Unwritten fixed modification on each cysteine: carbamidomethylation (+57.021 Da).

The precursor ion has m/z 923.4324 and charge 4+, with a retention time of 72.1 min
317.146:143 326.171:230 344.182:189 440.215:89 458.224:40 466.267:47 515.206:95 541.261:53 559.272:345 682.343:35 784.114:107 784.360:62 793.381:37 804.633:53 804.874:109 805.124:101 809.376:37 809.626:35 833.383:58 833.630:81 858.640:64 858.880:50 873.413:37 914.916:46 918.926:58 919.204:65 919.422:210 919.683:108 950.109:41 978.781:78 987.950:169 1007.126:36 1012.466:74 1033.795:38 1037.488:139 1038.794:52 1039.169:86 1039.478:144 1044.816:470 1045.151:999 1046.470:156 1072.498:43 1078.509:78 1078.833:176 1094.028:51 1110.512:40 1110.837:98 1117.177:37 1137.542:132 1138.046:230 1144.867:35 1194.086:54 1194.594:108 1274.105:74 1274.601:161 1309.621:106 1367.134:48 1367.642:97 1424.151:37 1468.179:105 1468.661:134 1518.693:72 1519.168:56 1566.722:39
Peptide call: [Acetyl]-SITNTPTSNDACLSIVHSLMCHRQGGESETFAK
Confidence: 99%
Cleavages seen: 17 of 32 | Protein match: Mothers against decapentaplegic homolog 4 (SMAD4, Q13485) | Protein's organism: Homo sapiens
Peak annotations: 317.146 int TNT | 326.171 b3-H2O | 344.182 b3 | 440.215 b4-H2O | 458.224 b4 | 466.267 y4 | 541.261 b5-H2O | 559.272 b5 | 682.343 y6 | 793.381 y7-H2O | 873.413 y23 3+ | 918.926 p-H2O 4+ | 919.422 y16 2+ | 978.781 y26 3+ | 987.950 y17 2+ | 1012.466 y27 3+ | 1037.488 y18 2+ | 1044.816 y28 3+ | 1045.151 y28 3+ 13C | 1078.509 y29 3+ | 1094.028 y19 2+ | 1137.542 y20 2+ | 1138.046 y20 2+ 13C | 1194.086 y21 2+ | 1194.594 y21 2+ 13C | 1274.105 y22 2+ | 1274.601 y22 2+ 13C | 1309.621 y23 2+ | 1367.134 y24 2+ | 1367.642 y24 2+ 13C | 1424.151 y25 2+ | 1566.722 y28 2+

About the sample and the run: Derived from Homo sapiens. Recorded for this sample: strain: U2OS; treatment: hydroxyurea; time: 2 h; extract: His10-SUMO-2 conjugate purification (denaturing). The spectra were recorded with HCD fragmentation.